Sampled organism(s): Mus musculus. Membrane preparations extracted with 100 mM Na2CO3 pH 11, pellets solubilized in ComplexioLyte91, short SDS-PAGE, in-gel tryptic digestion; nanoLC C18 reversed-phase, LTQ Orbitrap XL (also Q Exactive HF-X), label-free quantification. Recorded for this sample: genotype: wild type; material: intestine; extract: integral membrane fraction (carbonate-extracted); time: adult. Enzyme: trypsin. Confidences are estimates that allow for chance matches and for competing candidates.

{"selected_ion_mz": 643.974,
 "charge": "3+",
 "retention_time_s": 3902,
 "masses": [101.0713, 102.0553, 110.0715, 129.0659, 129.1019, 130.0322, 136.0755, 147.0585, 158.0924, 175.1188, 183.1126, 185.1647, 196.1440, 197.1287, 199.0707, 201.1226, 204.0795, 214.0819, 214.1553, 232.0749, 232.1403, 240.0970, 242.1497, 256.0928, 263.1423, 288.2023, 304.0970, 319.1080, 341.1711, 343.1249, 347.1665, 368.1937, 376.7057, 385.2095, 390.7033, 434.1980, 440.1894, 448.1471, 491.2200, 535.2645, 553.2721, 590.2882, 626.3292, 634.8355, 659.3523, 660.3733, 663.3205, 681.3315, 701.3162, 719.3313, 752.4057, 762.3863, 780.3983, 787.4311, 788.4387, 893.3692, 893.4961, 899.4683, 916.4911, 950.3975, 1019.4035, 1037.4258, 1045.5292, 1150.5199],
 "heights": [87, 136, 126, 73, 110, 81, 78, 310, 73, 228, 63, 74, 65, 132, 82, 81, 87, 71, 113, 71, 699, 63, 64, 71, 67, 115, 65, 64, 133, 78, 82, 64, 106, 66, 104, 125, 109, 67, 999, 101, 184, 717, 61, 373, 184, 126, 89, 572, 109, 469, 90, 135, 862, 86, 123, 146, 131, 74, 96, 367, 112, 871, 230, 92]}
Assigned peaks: 175.1188 y_1 +R; 232.1403 y_2 +G; 347.1665 y_3 +D; 434.1980 y_4 +S; 491.2200 y_5 +G; 590.2882 y_6 +V; 719.3313 y_7 +E; 893.3692 y_8 +C[Propionamide]; 950.3975 y_9 +G; 1037.4258 y_10 +S; 1150.5199 y_11 +I; 440.1894 b_5; 553.2721 b_6 +I; 681.3315 b_7 +Q; 341.1711 b_7^2; 780.3983 b_8 +V; 390.7033 b_8^2; 158.0924 y_1-NH3; 701.3162 y_7-H2O; 535.2645 b_6-H2O; 663.3205 b_7-H2O; 762.3863 b_8-H2O; 752.4057 a_8; 183.1126 internal IS-H2O; 201.1226 internal IS; 204.0795 internal GC[Propionamide]-CO; 214.1553 internal IQ-CO; 232.0749 internal GC[Propionamide]; 242.1497 internal IQ; 304.0970 internal C[Propionamide]E; 319.1080 internal SGC[Propionamide]; 448.1471 internal SGC[Propionamide]E; 101.0713 Imm-Q; 102.0553 Imm-E; 110.0715 Imm-H
Best hit: GGSHTIQVISGC[Propionamide]EVGSDGR, probability 90%
Explained intensity: 72% | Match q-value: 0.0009 | Measured neutral mass: 1928.900 Da